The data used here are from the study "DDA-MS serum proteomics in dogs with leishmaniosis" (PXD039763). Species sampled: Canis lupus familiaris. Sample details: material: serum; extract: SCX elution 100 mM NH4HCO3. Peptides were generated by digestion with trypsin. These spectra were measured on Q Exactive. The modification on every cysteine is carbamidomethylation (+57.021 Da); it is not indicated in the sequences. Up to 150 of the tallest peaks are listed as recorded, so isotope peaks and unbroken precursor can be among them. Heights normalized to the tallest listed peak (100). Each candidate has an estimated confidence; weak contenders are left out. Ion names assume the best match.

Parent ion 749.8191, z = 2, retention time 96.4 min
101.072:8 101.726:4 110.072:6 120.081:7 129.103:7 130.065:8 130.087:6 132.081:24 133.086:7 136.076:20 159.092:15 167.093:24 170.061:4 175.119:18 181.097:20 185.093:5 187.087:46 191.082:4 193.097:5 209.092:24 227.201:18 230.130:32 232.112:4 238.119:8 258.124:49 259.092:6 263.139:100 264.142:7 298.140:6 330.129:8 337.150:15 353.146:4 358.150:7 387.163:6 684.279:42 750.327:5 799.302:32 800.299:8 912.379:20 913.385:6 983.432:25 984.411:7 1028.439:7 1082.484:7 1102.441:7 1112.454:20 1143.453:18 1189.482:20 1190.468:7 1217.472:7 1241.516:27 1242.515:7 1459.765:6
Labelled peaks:
| m/z | ion |
|---|---|
| 175.119 | y1 +R |
| 684.279 | y5 |
| 799.302 | y6 +D |
| 912.379 | y7 +L |
| 983.432 | y8 +A |
| 1112.454 | y9 +E |
| 1241.516 | y10 +E |
| 258.124 | b2 +AW |
| 387.163 | b3 +E |
| 230.130 | a2 |
| 330.129 | internal EEA |
| 136.076 | Y immonium |
| 159.092 | W immonium |
| 800.299 | y6 iso1 |
| 913.385 | y7 iso1 |
| 1242.515 | y10 iso1 |
Putative peptide: AWEEALDGYCER
Reliability: 98%
Mods: only the fixed ones | Molecular formula: C64H91N17O23S | Explained intensity: 41% | From protein: Extracellular matrix protein 1 (ECM1, A0A8I3P5P0) | Species: Canis lupus | Residues the ladder does not order: A1-W2, G8-E11